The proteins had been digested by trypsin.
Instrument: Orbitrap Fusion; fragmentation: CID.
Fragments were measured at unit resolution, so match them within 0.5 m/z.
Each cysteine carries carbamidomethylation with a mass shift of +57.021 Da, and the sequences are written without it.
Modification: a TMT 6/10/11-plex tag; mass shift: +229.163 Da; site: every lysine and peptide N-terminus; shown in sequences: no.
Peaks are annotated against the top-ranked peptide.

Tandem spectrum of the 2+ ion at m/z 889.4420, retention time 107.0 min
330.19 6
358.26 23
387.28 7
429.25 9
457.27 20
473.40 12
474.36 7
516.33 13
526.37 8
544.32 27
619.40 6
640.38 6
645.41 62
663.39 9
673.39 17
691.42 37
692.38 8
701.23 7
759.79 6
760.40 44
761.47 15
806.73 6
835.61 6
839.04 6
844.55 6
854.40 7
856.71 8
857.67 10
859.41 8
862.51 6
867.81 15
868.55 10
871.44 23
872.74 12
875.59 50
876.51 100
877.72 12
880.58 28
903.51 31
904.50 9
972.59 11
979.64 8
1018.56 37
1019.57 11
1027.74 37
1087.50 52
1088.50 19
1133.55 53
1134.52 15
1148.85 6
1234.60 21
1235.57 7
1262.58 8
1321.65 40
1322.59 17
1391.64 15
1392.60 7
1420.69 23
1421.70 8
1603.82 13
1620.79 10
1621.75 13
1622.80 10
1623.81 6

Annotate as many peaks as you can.
y3 +IVR 387.28, y5 +EE 645.41, y6 +D 760.40, y7 +D 875.59, y9 +PD 1087.50, y10 +F 1234.60, y11 +S 1321.65, y12 +V 1420.69, b1 +Q 358.26, b2 +V 457.27, b3 +S 544.32, b4 +F 691.42, b6 +PD 903.51, b7 +D 1018.56, b8 +D 1133.55, b9 +E 1262.58, b10 +E 1391.64, b12 +IV 1603.82, b3-H2O 526.37, b4-H2O 673.39, a1 330.19, a4 663.39, a2 or y7-H2O++ 429.25, y4 or a3 516.33, precursor-H2O++ 880.58, b4 M+1 692.38, y6 M+1 761.47, b6 M+1 904.50, b7 M+1 1019.57, y9 M+1 1088.50, b8 M+1 1134.52, y10 M+1 1235.57, y11 M+1 1322.59, b10 M+1 1392.60, y12 M+1 1421.70

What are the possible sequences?
QVSFPDDDEEIVR
Match confidence: near certain

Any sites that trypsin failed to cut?
The peptide contains none.

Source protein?
Sprouty-related, EVH1 domain-containing protein 2 (SPRED2, Q7Z698), residues 204 to 216.